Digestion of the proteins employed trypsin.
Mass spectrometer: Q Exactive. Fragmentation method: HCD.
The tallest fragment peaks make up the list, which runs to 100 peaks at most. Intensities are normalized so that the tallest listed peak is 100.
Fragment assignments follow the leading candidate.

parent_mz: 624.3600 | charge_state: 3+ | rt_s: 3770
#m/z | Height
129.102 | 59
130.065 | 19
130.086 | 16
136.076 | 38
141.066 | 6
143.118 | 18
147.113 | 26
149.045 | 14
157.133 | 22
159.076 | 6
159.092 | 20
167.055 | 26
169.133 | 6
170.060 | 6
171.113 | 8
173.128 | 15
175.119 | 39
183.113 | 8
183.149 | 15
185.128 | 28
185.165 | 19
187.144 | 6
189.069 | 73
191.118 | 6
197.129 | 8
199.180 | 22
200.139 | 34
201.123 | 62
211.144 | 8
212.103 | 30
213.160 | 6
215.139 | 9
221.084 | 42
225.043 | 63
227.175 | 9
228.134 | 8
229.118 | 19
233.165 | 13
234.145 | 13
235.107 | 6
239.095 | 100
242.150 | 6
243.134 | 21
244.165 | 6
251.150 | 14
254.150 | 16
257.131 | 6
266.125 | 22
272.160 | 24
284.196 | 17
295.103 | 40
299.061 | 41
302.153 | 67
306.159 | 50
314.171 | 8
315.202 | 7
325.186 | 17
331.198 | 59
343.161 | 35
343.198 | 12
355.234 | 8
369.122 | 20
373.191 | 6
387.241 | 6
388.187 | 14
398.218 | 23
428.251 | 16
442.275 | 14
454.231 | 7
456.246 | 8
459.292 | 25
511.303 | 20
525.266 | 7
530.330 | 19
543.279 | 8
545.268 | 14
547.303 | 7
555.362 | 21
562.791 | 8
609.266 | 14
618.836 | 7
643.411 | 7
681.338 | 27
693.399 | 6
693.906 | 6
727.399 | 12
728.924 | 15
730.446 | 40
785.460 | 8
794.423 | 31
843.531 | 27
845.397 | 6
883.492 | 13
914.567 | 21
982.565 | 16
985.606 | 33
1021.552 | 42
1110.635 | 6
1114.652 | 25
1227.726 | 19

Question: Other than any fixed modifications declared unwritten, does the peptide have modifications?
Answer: No.

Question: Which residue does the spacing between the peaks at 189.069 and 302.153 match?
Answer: The gap is 113.084, which matches leucine or isoleucine (L/I), residue mass 113.084.

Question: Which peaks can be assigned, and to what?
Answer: [(147.113, "y1"), (234.145, "y2"), (331.198, "y3"), (459.292, "y4"), (530.330, "y5"), (643.411, "y6"), (730.446, "y7"), (843.531, "y8"), (914.567, "y9"), (985.606, "y10"), (1114.652, "y11"), (1227.726, "y12"), (693.399, "y14^2"), (728.924, "y15^2"), (785.460, "y16^2"), (189.069, "b2"), (302.153, "b3"), (129.102, "y1-H2O"), (130.086, "y1-NH3"), (314.171, "y3-NH3"), (254.150, "internal-LAS-H2O"), (272.160, "internal-LAS"), (284.196, "internal-GLL"), (343.198, "internal-LASA"), (355.234, "internal-GLLA"), (693.906, "y14^2+i")]

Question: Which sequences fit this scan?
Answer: MGLLASALEAAISLAKPSK
Assignment confidence: 0.99
Next best: nothing close

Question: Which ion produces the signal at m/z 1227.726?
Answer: The m/z 1227.726 peak is y12, meaning the last 12 residues (LEAAISLAKPSK), charge 1+.